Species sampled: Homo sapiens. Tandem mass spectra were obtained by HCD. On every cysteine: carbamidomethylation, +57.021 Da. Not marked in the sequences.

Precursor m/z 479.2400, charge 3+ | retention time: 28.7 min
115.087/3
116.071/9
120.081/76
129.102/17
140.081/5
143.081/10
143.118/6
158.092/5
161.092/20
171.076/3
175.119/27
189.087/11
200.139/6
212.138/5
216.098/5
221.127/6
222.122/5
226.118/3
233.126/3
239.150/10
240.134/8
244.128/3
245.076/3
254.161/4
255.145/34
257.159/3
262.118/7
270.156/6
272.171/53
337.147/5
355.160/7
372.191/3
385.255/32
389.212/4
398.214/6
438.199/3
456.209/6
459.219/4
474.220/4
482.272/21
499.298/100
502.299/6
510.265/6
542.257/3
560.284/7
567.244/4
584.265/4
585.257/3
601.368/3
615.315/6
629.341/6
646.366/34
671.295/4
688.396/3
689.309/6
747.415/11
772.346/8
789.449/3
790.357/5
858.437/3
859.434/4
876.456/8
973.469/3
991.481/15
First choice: TSQKDETFNLPR
Match confidence: 0.90
Modified residues: none
Formula: C61H98N18O22
Matched intensity: 75%
Cleavages seen: 9 of 11
Residues the ladder does not order: T1-S2, Q3-K4
Annotation:
115.087/3 unassigned
116.071/9 unassigned
120.081/76 immonium F
129.102/17 unassigned
140.081/5 unassigned
143.081/10 unassigned
143.118/6 unassigned
158.092/5 y(1)-NH3
161.092/20 a(2)
171.076/3 b(2)-H2O
175.119/27 y(1)
189.087/11 b(2)
200.139/6 unassigned
212.138/5 unassigned
216.098/5 SQ internal
221.127/6 unassigned
222.122/5 unassigned
226.118/3 unassigned
233.126/3 unassigned
239.150/10 unassigned
240.134/8 unassigned
244.128/3 KD internal
245.076/3 DE internal
254.161/4 y(2)-H2O
255.145/34 y(2)-NH3
257.159/3 QK internal
262.118/7 FN internal
270.156/6 unassigned
272.171/53 y(2)
337.147/5 unassigned
355.160/7 unassigned
372.191/3 unassigned
385.255/32 y(3)
389.212/4 unassigned
398.214/6 unassigned
438.199/3 unassigned
456.209/6 unassigned
459.219/4 SQKD internal
474.220/4 KDET internal
482.272/21 y(4)-NH3
499.298/100 y(4)
502.299/6 unassigned
510.265/6 unassigned
542.257/3 b(5)-H2O
560.284/7 unassigned
567.244/4 unassigned
584.265/4 unassigned
585.257/3 unassigned
601.368/3 unassigned
615.315/6 y(10)-H2O++
629.341/6 y(5)-NH3
646.366/34 y(5)
671.295/4 b(6)-H2O
688.396/3 unassigned
689.309/6 b(6)
747.415/11 y(6)
772.346/8 b(7)-H2O
789.449/3 unassigned
790.357/5 b(7)
858.437/3 y(7)-H2O
859.434/4 y(7)-NH3
876.456/8 y(7)
973.469/3 y(8)-H2O
991.481/15 y(8)